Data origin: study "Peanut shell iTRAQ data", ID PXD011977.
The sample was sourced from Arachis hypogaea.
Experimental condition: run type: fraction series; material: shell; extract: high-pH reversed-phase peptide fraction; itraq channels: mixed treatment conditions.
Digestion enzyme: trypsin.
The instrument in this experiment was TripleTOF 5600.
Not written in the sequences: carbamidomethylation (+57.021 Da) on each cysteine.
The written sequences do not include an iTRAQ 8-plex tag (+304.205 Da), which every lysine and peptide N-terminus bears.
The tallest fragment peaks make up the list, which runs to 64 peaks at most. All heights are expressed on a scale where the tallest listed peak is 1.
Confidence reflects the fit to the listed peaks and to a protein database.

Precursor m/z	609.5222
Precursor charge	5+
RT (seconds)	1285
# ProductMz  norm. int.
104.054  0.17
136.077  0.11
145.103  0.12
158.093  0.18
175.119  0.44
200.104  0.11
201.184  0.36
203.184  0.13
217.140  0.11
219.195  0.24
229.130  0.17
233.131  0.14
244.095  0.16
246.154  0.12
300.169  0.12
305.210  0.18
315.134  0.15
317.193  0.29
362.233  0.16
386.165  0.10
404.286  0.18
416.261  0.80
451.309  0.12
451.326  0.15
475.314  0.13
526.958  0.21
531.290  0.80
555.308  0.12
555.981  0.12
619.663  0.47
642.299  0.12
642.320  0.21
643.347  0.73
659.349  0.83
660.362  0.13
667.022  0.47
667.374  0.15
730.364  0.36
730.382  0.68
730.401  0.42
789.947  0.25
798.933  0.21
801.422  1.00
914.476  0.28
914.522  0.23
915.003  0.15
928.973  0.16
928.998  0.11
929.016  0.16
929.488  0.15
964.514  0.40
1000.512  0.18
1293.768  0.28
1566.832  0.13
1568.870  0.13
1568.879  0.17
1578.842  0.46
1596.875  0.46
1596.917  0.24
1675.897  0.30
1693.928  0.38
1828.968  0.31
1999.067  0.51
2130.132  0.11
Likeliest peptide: VKADRDESSPYAAMLAAQDVAAR
Confidence: 99%
PTMs: only the fixed ones
Monoisotopic mass: 3042.6018 Da
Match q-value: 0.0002
Neutral mass: 3042.575 Da
Residues whose order the peaks leave open: K2-D6, E7-S9
Matched peaks: 104.054 [M immonium], 136.077 [Y immonium], 158.093 [y1-NH3], 175.119 [y1], 200.104 [internal AQ], 229.130 [y2-NH3], 246.154 [y2], 300.169 [y3-NH3], 305.210 [cleaved tag], 317.193 [y3], 386.165 [internal AAQD], 404.286 [b1], 416.261 [y4], 531.290 [y5], 619.663 [b11+++], 642.320 [y6-NH3], 643.347 [b12+++], 659.349 [y6], 667.022 [b13+++], 730.382 [y7], 789.947 [b9-H2O++], 798.933 [b9++], 801.422 [y8], 914.522 [y9], 928.998 [b11++], 964.514 [b12++], 1293.768 [b6], 1568.879 [a9], 1578.842 [b9-H2O], 1596.875 [b9], 1675.897 [b10-H2O], 1693.928 [b10], 1999.067 [b13], 2130.132 [b14]